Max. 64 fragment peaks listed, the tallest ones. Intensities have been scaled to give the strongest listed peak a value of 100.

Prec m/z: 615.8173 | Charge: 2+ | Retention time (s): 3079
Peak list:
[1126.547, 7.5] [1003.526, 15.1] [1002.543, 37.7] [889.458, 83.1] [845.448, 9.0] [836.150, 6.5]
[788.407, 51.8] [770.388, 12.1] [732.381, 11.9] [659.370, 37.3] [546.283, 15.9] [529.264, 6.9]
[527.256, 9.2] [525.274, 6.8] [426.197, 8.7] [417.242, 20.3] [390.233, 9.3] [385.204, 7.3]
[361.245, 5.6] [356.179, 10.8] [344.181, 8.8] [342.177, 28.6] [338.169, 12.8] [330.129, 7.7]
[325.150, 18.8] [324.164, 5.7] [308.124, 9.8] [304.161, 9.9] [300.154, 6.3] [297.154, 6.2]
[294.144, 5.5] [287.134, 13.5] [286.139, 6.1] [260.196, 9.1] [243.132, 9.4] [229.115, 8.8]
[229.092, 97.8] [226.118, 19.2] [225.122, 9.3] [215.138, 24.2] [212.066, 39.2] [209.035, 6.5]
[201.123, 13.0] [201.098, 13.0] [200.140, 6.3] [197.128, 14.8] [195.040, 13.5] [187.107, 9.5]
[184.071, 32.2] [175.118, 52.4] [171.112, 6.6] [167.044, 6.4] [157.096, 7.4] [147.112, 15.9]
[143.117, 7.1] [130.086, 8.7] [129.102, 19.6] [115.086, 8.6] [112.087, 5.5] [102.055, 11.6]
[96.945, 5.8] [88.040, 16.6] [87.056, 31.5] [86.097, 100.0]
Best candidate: NNLTELELER, probability 99%
Elemental formula: C51H87N15O20; Theoretical neutral mass: 1229.6252 Da; Matched intensity: 66%; Backbone bonds with an ion: 8 of 9; Protein match: Biotin carboxyl carrier protein of acetyl-CoA carboxylase (accB, A0A0K2GC14); Protein's organism: Nitrospira moscoviensis; Observed mass: 1229.620 Da
Assigned peaks: 175.118 [y1]; 304.161 [y2]; 417.242 [y3]; 546.283 [y4]; 659.370 [y5]; 788.407 [y6]; 889.458 [y7]; 1002.543 [y8]; 229.092 [b2]; 342.177 [b3]; 287.134 [y2-NH3]; 529.264 [y4-NH3]; 212.066 [b2-NH3]; 324.164 [b3-H2O]; 325.150 [b3-NH3]; 426.197 [b4-NH3]; 87.056 [a1]; 201.098 [a2]; 197.128 [int. LT-H2O]; 215.138 [int. LT]; 225.122 [int. EL-H2O]; 243.132 [int. EL]; 344.181 [int. LTE]; 86.097 [L/I immonium]; 102.055 [E immonium]; 112.087 [R-NH3 immonium]

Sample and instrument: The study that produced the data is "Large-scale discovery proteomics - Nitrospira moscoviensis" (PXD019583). Derived from Nitrospira moscoviensis. The peptides come from proteins digested with trypsin. The mass spectrometer was Q Exactive.